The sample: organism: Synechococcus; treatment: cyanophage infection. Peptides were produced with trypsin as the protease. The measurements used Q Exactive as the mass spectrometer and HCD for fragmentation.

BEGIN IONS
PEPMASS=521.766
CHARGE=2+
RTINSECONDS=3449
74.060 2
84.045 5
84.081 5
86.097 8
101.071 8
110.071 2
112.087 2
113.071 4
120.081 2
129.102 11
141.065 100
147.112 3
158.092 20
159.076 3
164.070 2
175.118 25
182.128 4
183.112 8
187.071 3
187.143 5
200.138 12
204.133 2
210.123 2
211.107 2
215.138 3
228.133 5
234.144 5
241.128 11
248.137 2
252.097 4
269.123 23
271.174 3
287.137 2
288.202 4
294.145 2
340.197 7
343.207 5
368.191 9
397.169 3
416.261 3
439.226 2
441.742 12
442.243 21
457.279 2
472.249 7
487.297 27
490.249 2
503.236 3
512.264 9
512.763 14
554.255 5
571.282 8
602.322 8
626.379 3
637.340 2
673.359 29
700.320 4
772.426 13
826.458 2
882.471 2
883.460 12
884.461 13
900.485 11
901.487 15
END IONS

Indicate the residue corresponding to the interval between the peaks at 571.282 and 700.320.
For a gap of 129.038, the match is glutamate (E), with residue mass 129.043.

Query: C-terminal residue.
Arginine, written R.

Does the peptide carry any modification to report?
No, there is none to report.

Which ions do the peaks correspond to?
immonium E-H2O = 84.045 | immonium L/I = 86.097 | immonium R-NH3 = 112.087 | y1-NH3 = 158.092 | y1 = 175.118 | y5++ = 294.145 | y3 = 343.207 | b4-NH3 = 439.226 | y4 = 472.249 | precursor-H2O++ = 512.763 | b5-NH3 = 554.255 | b5 = 571.282 | b6 = 700.320

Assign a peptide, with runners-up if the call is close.
RDAIDEPAR (0.98)

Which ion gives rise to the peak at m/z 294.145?
The identity of the m/z 294.145 peak is y5++: the last 5 residues (DEPAR), charge 2+.

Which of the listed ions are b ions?
b5 and b6.